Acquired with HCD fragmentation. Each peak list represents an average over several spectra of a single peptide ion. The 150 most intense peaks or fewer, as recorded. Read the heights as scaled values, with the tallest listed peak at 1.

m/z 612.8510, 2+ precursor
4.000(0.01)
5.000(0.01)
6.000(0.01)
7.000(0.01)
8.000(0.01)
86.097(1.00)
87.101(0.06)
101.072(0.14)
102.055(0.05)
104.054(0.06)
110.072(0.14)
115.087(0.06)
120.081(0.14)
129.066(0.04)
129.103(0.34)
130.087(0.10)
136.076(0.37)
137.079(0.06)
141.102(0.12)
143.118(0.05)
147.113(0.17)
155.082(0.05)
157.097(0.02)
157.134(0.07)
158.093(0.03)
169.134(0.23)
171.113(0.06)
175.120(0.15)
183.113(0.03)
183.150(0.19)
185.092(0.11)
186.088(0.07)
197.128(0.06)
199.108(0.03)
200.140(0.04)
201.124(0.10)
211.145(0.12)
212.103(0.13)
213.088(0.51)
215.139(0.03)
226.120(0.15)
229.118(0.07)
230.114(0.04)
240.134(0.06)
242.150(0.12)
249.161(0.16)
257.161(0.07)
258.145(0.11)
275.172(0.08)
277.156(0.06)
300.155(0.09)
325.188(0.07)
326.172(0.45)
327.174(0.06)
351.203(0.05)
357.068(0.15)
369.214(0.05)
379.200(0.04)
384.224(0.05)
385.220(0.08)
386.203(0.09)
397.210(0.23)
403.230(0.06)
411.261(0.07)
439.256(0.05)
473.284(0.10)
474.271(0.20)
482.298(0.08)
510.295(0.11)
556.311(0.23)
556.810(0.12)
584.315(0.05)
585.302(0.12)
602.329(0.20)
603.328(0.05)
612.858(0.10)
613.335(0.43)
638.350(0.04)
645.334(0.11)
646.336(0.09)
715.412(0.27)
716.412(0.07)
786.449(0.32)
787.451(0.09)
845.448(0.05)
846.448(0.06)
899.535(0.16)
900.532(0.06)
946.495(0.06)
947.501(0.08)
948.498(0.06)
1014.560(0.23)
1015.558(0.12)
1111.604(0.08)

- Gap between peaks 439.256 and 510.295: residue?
  The spacing of 71.039 matches alanine (A), whose residue mass is 71.037.

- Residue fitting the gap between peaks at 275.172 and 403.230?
  gap=128.058; residue=glutamine (Q); residue mass=128.059

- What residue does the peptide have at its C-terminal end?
  Lysine [K].

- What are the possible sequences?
  LPDLAIQAQQK (99%)

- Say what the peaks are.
  86.097 is Imm-L/I; 213.088 is internal PD; 326.172 is b3; 129.103 is y1-H2O; 786.449 is y7; 715.412 is y6; 1014.560 is y9; 556.311 is y10^2; 397.210 is internal PDLA; 474.271 is y4; 602.329 is y5; 183.150 is a2; 147.113 is y1; 899.535 is y8; 101.072 is Imm-Q; 1015.558 is y9 13C; 585.302 is y5-NH3; 211.145 is b2; 556.810 is y10^2 13C; 242.150 is internal IQ; 510.295 is b5; 258.145 is y2-NH3; 185.092 is internal PD-CO; 201.124 is internal DL-CO; 130.087 is y1-NH3; 612.858 is parent^2; 787.451 is y7 13C; 386.203 is y3-NH3; 300.155 is internal DLA; 275.172 is y2; 482.298 is a5; 385.220 is y3-H2O; 1111.604 is y10; 411.261 is a4; 229.118 is internal DL; 716.412 is y6 13C; 257.161 is y2-H2O; 87.101 is Imm-L/I 13C; 403.230 is y3; 900.532 is y8 13C; 327.174 is b3 13C; 603.328 is y5 13C; 384.224 is internal AIQA; 439.256 is b4; 638.350 is internal PDLAIQ

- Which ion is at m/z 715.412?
  What appears at m/z 715.412 is y6, namely the last 6 residues (IQAQQK), charge 1+.